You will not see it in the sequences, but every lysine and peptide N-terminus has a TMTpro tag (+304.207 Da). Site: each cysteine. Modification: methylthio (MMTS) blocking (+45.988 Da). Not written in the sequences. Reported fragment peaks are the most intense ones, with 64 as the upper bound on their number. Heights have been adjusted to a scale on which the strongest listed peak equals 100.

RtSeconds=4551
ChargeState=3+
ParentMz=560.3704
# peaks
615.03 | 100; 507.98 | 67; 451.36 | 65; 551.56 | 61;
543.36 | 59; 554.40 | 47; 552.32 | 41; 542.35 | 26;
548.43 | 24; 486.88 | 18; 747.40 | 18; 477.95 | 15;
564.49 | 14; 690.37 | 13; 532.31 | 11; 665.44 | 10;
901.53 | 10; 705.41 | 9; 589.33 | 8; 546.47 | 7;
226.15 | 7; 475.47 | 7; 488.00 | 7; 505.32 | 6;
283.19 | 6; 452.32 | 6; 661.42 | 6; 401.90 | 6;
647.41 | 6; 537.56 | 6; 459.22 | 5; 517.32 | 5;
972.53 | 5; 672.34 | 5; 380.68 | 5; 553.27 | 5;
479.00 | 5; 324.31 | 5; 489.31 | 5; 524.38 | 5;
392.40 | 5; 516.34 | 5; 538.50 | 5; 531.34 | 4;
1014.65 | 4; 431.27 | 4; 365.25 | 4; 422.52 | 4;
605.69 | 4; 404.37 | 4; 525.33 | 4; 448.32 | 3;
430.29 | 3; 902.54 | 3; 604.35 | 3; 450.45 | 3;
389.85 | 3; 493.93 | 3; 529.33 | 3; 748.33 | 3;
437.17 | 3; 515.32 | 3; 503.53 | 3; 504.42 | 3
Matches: {"TVVTPVILTK": "confident"}
Intensity explained: 47%
Protein match: Adhesion G protein-coupled receptor A3 (ADGRA3, Q8IWK6)
Position in protein: 664-673
Protein's organism: Homo sapiens
Order not shown by the fragments: T1-V2, P5-V6
Explained peaks: 615.03 [b9++], 507.98 [b7++], 451.36 [y1 or b6++], 554.40 [parent-H2O+++], 552.32 [y2], 564.49 [b8++], 665.44 [y3], 901.53 [b6], 705.41 [b4], 505.32 [b2], 647.41 [y3-H2O], 553.27 [y2 iso1], 1014.65 [b7], 902.54 [b6 iso1], 604.35 [b3]

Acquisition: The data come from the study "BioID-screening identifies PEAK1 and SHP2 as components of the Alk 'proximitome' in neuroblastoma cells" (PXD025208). The analysed material came from Homo sapiens. Sample conditions: strain: neuroblastoma cell line expressing inducible ALK-BirA*; material: cells; extract: streptavidin pull-down of biotinylated proteins. The peptides result from digestion with trypsin. Setup: Orbitrap Fusion Lumos, CID. Fragment masses are of low resolution, good to about 0.5 m/z.